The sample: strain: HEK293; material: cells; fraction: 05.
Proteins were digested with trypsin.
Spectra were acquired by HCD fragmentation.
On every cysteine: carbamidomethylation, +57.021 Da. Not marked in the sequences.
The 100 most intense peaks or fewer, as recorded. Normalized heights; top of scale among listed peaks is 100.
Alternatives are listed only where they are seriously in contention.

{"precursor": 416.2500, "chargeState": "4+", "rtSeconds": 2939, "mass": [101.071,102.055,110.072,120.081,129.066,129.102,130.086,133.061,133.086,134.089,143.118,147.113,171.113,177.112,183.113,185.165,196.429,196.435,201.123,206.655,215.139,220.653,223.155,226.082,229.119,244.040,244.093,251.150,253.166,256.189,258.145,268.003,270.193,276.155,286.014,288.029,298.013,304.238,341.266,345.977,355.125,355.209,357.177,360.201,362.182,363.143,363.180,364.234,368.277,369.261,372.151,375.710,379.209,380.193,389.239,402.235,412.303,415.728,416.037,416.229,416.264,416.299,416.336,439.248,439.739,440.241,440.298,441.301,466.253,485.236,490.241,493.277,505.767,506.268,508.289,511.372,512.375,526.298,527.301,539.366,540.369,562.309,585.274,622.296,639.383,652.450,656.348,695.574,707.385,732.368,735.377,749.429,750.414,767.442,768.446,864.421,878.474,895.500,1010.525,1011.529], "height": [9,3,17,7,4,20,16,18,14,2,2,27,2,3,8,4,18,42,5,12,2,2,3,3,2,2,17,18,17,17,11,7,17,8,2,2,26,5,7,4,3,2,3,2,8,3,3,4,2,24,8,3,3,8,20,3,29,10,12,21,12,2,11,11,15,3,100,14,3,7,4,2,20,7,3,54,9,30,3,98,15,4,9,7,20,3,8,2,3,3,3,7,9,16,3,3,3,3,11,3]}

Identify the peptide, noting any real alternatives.
LRVAVLDQQIHLEK (confident, 99%)

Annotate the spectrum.
101.071 [imm. Q], 102.055 [imm. E], 110.072 [imm. H], 129.102 [y1-18], 130.086 [y1-17], 143.118 [internal VA-28], 147.113 [y1], 171.113 [internal VA], 201.123 [internal LD-28], 220.653 [b4(2+)], 223.155 [internal IH-28], 229.119 [internal LD], 244.093 [internal DQ], 251.150 [internal IH], 253.166 [b2-17], 258.145 [y2-18], 270.193 [b2], 276.155 [y2], 341.266 [a3], 357.177 [internal LDQ], 362.182 [internal HLE-18], 364.234 [internal IHL], 369.261 [b3], 372.151 [internal DQQ], 375.710 [y6-17(2+)], 379.209 [internal QIH], 380.193 [internal HLE], 389.239 [y3], 412.303 [a4], 439.248 [y7-18(2+)], 439.739 [y7-17(2+)], 440.241 [y7-17(2+) M+1], 440.298 [b4], 441.301 [b4 M+1], 485.236 [internal LDQQ], 493.277 [internal IHLE], 505.767 [y8(2+)], 506.268 [y8(2+) M+1], 508.289 [y4-18], 511.372 [a5], 512.375 [a5 M+1], 526.298 [y4], 527.301 [y4 M+1], 539.366 [b5], 540.369 [b5 M+1], 562.309 [y9(2+)], 639.383 [y5], 652.450 [b6], 749.429 [y6-18], 750.414 [y6-17], 767.442 [y6], 768.446 [y6 M+1], 878.474 [y7-17], 895.500 [y7], 1010.525 [y8], 1011.529 [y8 M+1]

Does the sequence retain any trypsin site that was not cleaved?
1, C-terminal to R2.